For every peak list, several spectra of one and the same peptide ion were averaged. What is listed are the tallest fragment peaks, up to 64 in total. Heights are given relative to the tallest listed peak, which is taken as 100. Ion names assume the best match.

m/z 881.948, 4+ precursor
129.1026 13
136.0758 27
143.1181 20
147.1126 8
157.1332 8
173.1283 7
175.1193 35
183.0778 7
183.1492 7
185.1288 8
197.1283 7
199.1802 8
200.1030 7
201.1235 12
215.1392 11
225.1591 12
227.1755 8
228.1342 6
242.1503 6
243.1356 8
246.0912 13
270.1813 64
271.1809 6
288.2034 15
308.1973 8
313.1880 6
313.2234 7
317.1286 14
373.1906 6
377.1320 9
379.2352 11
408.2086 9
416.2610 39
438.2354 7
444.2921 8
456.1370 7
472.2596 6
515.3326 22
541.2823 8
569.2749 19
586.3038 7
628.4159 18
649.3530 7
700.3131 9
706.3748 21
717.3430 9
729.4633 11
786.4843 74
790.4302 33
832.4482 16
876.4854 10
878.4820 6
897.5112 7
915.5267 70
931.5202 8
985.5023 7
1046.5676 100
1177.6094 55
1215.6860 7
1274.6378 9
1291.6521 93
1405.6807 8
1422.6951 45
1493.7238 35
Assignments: y9 = 1046.5676, y7 = 786.4843, y8 = 915.5267, internal GLV = 270.1813, y10 = 1177.6094, y3 = 416.2610, y1 = 175.1193, y4 = 515.3326, y5 = 628.4159, y2 = 288.2034, y6 = 729.4633, internal TL = 215.1392, internal IL-CO = 199.1802, internal IL = 227.1755, y8-H2O = 897.5112, internal TL-H2O = 197.1283, internal VQ = 228.1342, internal QI = 242.1503, internal GLV 13C = 271.1809
First choice: EHFVLDILVDDGHVRGLVAM(+15.99)N(+0.98)MMEGTLVQIR [0.80]; or EHFVLDILVDDGHVRGLVAMN(+0.98)M(+15.99)MEGTLVQIR [0.10]
The peaks do not settle the modification site.
Organism: Escherichia coli

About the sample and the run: The sample comes from Escherichia coli. Spectra were acquired by HCD fragmentation.